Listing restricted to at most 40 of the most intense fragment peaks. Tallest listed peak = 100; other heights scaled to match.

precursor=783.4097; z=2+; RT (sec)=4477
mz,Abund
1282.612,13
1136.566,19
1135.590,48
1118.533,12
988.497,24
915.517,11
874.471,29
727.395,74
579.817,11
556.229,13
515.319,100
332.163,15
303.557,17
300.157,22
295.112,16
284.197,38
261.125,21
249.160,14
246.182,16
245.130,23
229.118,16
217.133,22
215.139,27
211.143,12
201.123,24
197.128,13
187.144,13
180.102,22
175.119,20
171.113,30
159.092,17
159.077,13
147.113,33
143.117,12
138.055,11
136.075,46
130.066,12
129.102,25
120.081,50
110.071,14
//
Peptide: VAIM(ox)FNFPDPATVK
Reliability: high, 90%
Modified residues: oxidation on M4
Molecular formula: C73H112N16O20S
Error: +5.7 ppm
Explained intensity: 61%
Cleavages seen: 8 of 13
Protein match: Lipopolysaccharide-responsive and beige-like anchor protein (LRBA, A0A3Q1MGD3)
Residues: 2150-2163
Protein's organism: Bos taurus
Observed mass: 1564.805 Da
Fragment annotation: 147.113: y1; 246.182: y2; 515.319: y5; 727.395: y7; 874.471: y8; 1135.590: y10; 1282.612: y11; 171.113: b2; 284.197: b3; 129.102: y1-H2O; 143.117: a2; 201.123: int(TV); 217.133: int(FP-CO); 245.130: int(FP); 261.125: int(IM(ox)); 295.112: int(M(ox)F); 332.163: int(AIM(ox)); 120.081: imm. F

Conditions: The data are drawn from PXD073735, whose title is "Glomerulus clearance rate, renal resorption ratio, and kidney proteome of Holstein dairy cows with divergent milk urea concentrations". Organism: Bos taurus. Experimental condition: strain: German Holstein; material: kidney cortex and medulla; medium: total mixed ration, 15% crude protein. Proteins were proteolysed with trypsin. The instrument used was Q Exactive HF.